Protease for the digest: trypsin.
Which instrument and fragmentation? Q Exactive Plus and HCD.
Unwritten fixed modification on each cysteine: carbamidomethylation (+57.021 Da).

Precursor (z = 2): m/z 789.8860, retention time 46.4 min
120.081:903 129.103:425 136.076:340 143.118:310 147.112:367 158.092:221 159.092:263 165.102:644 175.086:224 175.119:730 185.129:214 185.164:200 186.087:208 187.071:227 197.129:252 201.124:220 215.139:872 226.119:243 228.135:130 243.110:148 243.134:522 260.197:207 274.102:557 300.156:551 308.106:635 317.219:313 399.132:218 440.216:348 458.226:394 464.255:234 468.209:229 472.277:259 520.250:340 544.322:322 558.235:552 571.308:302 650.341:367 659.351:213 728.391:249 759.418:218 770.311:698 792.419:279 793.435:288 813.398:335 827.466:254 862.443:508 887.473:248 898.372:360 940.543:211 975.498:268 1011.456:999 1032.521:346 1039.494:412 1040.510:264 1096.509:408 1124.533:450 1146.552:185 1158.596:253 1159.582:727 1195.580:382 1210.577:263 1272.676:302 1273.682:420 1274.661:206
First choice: FCIGTNQVDLNAAR (prob. 0.80)
Precursor neutral mass: 1577.757 Da
Peaks accounted for:
175.119  y1
544.322  y5
659.351  y6
1158.596  y11
308.106  b2
158.092  y1-NH3
120.081  Imm-F